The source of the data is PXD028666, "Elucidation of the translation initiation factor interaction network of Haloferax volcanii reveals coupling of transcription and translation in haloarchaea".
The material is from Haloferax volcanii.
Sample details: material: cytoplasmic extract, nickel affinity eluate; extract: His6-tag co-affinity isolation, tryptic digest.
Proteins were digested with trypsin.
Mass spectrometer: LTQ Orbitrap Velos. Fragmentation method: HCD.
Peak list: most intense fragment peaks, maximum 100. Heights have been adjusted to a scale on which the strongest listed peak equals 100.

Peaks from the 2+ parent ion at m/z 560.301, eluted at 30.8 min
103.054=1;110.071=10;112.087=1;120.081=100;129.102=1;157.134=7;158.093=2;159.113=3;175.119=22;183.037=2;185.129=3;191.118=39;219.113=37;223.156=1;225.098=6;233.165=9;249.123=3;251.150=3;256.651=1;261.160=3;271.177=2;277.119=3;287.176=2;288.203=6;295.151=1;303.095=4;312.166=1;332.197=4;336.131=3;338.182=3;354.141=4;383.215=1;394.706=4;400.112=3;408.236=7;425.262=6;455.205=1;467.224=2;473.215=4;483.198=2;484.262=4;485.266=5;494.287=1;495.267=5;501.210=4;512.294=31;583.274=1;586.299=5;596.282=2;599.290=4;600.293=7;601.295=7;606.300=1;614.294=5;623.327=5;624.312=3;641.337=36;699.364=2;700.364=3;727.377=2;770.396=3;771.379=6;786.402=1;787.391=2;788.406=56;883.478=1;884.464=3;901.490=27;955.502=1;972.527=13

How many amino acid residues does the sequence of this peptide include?
Length: 9 residues.

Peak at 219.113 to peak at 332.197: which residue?
A difference of 113.084 is observed; it matches leucine or isoleucine (L/I), residue mass 113.084.

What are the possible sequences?
FALFESHLR
Posterior probability: 0.99

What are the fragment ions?
110.07 is imm H | 112.09 is imm R-NH3 | 120.08 is imm F | 157.13 is int(AL-CO) | 158.09 is y1-NH3 | 175.12 is y1 | 185.13 is int(AL) | 191.12 is a2 | 219.11 is b2 | 223.16 is int(HL-CO) | 225.10 is int(SH) | 233.17 is int(LF-CO) | 249.12 is int(FE-CO) | 251.15 is int(HL) | 256.65 is y4(2+) | 261.16 is int(LF) | 271.18 is y2-NH3 | 277.12 is int(FE) | 288.20 is y2 | 312.17 is y5-H2O(2+) | 332.20 is b3 | 336.13 is int(ESH-H2O) | 338.18 is int(SHL) | 354.14 is int(ESH) | 394.71 is y6(2+) | 408.24 is y3-NH3 | 425.26 is y3 | 467.22 is int(ESHL) | 494.29 is y4-H2O | 495.27 is y4-NH3 | 501.21 is int(FESH) | 512.29 is y4 | 623.33 is y5-H2O | 624.31 is y5-NH3 | 641.34 is y5 | 770.40 is y6-H2O | 771.38 is y6-NH3 | 788.41 is y6 | 883.48 is y7-H2O | 884.46 is y7-NH3 | 901.49 is y7 | 955.50 is y8-NH3 | 972.53 is y8

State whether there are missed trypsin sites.
No, none.

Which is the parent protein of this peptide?
Deoxyhypusine synthase (JK351_15705, A0A8T5CR17), residues 171 to 179; number of other genes with the same peptide: 1.

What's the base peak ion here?
What appears at m/z 120.081 is imm F, namely the immonium ion of phenylalanine.

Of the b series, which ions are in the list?
b2 and b3.